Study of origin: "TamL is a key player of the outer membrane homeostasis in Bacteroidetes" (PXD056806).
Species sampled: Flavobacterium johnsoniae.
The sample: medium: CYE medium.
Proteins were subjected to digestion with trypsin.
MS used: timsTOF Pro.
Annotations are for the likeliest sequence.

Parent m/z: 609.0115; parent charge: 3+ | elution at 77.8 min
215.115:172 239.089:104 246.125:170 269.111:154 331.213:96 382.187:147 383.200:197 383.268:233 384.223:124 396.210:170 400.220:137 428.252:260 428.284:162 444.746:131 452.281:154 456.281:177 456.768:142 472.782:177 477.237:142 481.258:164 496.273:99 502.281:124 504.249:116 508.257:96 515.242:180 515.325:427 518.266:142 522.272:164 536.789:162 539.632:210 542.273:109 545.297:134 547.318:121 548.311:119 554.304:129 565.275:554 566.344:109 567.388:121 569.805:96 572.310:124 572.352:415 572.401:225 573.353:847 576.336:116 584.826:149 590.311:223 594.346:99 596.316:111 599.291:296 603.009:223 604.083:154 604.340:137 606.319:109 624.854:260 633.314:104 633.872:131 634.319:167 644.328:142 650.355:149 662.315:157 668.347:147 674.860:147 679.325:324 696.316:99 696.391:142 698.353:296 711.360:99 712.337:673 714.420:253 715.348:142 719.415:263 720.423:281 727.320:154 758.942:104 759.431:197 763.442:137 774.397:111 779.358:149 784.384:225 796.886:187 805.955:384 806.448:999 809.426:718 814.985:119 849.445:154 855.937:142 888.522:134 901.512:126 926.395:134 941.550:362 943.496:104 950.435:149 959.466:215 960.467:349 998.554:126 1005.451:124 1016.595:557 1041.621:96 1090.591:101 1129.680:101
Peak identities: y2-NH3 = 215.12, y3 = 331.21, b7-H2O 2+ = 396.21, b4 = 428.25, b8-H2O 2+ = 444.75, int. VLMH = 481.26, y5 = 515.33, b5-NH3 = 542.27, b10-NH3 2+ = 545.30, y6 = 572.35, precursor-H2O 3+ = 603.01, y12-H2O 2+ = 624.85, y12 2+ = 633.87, b6-NH3 = 679.33, y7 = 719.42, y8 = 806.45, b7 = 809.43, y9-H2O = 901.51, y10 = 1016.60, y11 = 1129.68
What it could be:
#1 NTVLMHIPISFGLAVGR (99%)
Modifications: none; Formula: C83H137N23O21S; Monoisotopic mass: 1824.0080 Da; Error: +2.6 ppm; Species: Flavobacterium johnsoniae; Measured neutral mass: 1824.013 Da; Residues whose order the peaks leave open: N1-L4, P8-I9, L13-A14, V15-R17